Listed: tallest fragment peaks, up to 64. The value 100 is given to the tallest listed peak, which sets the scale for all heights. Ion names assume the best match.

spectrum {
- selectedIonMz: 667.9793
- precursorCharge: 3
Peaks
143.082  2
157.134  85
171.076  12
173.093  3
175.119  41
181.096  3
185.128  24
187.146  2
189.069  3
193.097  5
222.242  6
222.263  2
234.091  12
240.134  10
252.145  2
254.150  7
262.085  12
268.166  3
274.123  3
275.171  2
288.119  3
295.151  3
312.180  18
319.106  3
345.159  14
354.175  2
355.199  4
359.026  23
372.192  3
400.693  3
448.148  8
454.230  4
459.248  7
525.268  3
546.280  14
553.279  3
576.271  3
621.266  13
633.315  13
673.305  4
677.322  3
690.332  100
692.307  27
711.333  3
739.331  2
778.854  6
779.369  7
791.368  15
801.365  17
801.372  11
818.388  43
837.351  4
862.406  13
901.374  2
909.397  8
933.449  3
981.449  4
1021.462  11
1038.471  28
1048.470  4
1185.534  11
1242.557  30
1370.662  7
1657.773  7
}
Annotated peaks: 157.13 = a2 | 175.12 = y1 | 185.13 = b2 | 234.09 = C[Carbamidomethyl]T-CO internal | 262.09 = C[Carbamidomethyl]T internal | 274.12 = LC[Carbamidomethyl] internal | 288.12 = TGE internal | 295.15 = y2-NH3 | 312.18 = y2 | 319.11 = C[Carbamidomethyl]TG internal | 345.16 = b3 | 400.69 = y7-H2O++ | 448.15 = C[Carbamidomethyl]TGE internal | 459.25 = y3 | 546.28 = y4 | 633.32 = y5 | 673.31 = y6-NH3 | 677.32 = y12-NH3++ | 690.33 = y6 | 778.85 = y14++ | 801.37 = y7-NH3 | 818.39 = y7 | 837.35 = b16-NH3++ | 909.40 = y16++ | 981.45 = y8 | 1021.46 = b10 | 1038.47 = y9 | 1185.53 = y10 | 1242.56 = y11 | 1370.66 = y12 | 1657.77 = y15
Proposed peptides: {"ALC[Carbamidomethyl]TGEKGFGYQGSSFHR": 0.99}
Modifications: carbamidomethylation on C3
Theoretical neutral mass: 2000.9163 Da
Precursor error: -0.1 ppm
Bond coverage: 15 of 17
Taxon: Verticillium dahliae

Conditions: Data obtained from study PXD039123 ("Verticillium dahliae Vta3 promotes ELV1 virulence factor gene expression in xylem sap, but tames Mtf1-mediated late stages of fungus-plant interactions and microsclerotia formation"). Species: Verticillium dahliae JR2. The sample: strain: JR2; material: mycelium; medium: potato dextrose medium; time: 5 days growth; extract: GFP-Trap pull-down eluate. Digestion of the proteins employed trypsin. Instrument for these spectra: Q Exactive HF. Multiply charged fragments may be listed at their singly charged m/z, since the data were charge-deconvoluted.